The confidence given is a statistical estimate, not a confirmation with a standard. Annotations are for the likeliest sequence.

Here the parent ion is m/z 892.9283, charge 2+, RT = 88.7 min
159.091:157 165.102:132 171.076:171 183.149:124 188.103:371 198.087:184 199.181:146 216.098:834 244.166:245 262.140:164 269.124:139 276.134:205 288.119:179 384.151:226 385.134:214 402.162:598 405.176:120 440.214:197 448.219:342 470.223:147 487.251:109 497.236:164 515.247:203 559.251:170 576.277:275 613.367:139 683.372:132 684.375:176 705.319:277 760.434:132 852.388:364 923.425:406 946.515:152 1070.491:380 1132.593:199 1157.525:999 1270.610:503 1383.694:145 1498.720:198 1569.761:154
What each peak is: [(262.140, "y2 +DK"), (448.219, "y3 +W"), (576.277, "y4 +Q"), (705.319, "y5 +E"), (852.388, "y6 +F"), (923.425, "y7 +A"), (1070.491, "y8 +F"), (1157.525, "y9 +S"), (1270.610, "y10 +L"), (1383.694, "y11 +L"), (1498.720, "y12 +D"), (1569.761, "y13 +A"), (216.098, "b2 +NT"), (402.162, "b4 +AD"), (515.247, "b5 +L"), (559.251, "y4-NH3"), (198.087, "b2-H2O"), (269.124, "b3-H2O"), (384.151, "b4-H2O"), (385.134, "b4-NH3"), (497.236, "b5-H2O"), (188.103, "a2"), (487.251, "a5"), (288.119, "int(TAD)"), (405.176, "int(FEQ)"), (159.091, "W immonium")]
Assignment: NTADLLSFAFEQWDK (99%)
PTMs: none; Formula: C82H117N19O26; Calculated monoisotopic mass: 1783.8417 Da; Precursor error: +0.2 ppm; Explained intensity: 77%; Backbone bonds with an ion: 12 of 14; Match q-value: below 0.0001; Observed mass: 1783.842 Da; Order not shown by the fragments: N1-T2, D14-K15

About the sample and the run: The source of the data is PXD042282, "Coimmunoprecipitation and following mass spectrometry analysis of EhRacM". Species: Entamoeba histolytica HM-1:IMSS. The sample: strain: HM-1:IMSS; material: trophozoites; genotype: empty vector (pEhEx-HA mock); treatment: DSP crosslinking; medium: BIS medium; extract: anti-HA co-immunoprecipitation eluate. The proteins were cleaved with trypsin. Instrument of acquisition: Orbitrap Fusion Lumos.